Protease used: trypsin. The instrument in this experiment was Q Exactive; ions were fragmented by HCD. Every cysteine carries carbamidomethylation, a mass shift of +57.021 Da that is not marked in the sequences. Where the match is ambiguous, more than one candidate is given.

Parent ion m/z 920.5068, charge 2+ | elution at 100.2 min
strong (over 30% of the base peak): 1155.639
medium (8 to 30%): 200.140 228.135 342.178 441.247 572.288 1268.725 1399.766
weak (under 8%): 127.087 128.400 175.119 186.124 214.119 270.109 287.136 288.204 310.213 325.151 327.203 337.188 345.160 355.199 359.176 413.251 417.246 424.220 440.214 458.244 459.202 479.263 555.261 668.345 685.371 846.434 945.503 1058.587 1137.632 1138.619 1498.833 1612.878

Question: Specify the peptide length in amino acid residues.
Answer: Residues: 16.

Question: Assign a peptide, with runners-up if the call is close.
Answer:
  NINVMIPLVTNVDEIR: firm, 99%

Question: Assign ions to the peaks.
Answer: y10 = 1155.639 | b4 = 441.247 | b3 = 342.178 | y12 = 1399.766 | b2 = 228.135 | y11 = 1268.725 | a2 = 200.140 | b5 = 572.288 | int NVM = 345.160 | int NV = 214.119 | y3 = 417.246 | y7 = 846.434 | b5-NH3 = 555.261 | y1 = 175.119 | y2 = 288.204 | int NV-CO = 186.124 | b6 = 685.371 | a4 = 413.251 | y14 = 1612.878 | y13 = 1498.833 | y8 = 945.503 | b6-NH3 = 668.345 | int INVM = 458.244 | y10-NH3 = 1138.619 | int PLV = 310.213 | b4-NH3 = 424.220 | int INV = 327.203 | b3-NH3 = 325.151 | y10-H2O = 1137.632 | y9 = 1058.587

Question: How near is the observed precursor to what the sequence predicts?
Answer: Against the calculated m/z of 920.5035, the error is +3.6 ppm.

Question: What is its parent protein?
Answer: Phosphoenolpyruvate synthase (HNP85_000802, A0A7J9P402), residues 596 to 611; it is shared, with other genes numbering 4.

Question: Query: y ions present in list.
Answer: y1, y2, y3, y7, y8, y9, y10, y11, y12, y13 and y14.